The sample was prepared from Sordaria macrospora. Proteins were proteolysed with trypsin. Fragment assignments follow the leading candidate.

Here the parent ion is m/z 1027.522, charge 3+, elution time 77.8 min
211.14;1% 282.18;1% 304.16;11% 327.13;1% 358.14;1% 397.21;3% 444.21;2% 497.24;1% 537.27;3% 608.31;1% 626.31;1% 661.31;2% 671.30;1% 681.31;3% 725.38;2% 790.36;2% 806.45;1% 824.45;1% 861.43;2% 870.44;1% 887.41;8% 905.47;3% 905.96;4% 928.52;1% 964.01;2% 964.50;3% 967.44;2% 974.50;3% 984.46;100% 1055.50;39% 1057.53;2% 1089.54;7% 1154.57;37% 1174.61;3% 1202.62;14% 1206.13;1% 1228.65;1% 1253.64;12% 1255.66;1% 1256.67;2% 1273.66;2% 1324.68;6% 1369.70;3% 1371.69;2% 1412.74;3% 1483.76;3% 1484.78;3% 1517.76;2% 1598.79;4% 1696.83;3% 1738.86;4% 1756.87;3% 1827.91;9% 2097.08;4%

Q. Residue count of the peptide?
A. 29 residues.

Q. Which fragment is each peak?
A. 304.16 [y2 +ER], 661.31 [y5 +IED], 790.36 [y6 +E], 887.41 [y7 +P], 444.21 [y7²⁺], 984.46 [y8 +P], 1055.50 [y9 +A], 1154.57 [y10 +V], 1253.64 [y11 +V], 1324.68 [y12 +A], 1369.70 [y25²⁺], 671.30 [b7], 1089.54 [b10 +YVR], 1202.62 [b11 +I], 1412.74 [b13 +PL], 1483.76 [b14 +A], 1598.79 [b15 +D], 1756.87 [b17 +GT], 1827.91 [b18 +A], 964.01 [b19²⁺ +V], 2097.08 [b21 +VA], 967.44 [y8-NH3], 1738.86 [b17-H2O], 870.44 [b17-NH3²⁺], 905.47 [b18-H2O²⁺], 905.96 [b18-NH3²⁺], 211.14 [internal IP], 282.18 [internal PLA], 358.14 [internal DGGQ], 397.21 [internal PLAD], 681.31 [internal PPEIED]

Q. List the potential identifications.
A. LDGGQAEYVRIPLADGTAVVAPPEIEDER
Certainty: 99%
Other contenders: none in contention

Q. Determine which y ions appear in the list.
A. y2, y5, y6, y7, y8, y9, y10, y11, y12 and y25.

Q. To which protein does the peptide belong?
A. S-(Hydroxymethyl)glutathione dehydrogenase (SMACR_00118, A0A8S8ZQR7), residues 130 to 158.

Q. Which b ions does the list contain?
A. b7, b10, b11, b13, b14, b15, b17, b18, b19 and b21.

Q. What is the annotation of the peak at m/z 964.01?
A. mz=964.01; ion=b19²⁺; description=the first 19 residues (LDGGQAEYVRIPLADGTAV), charge 2+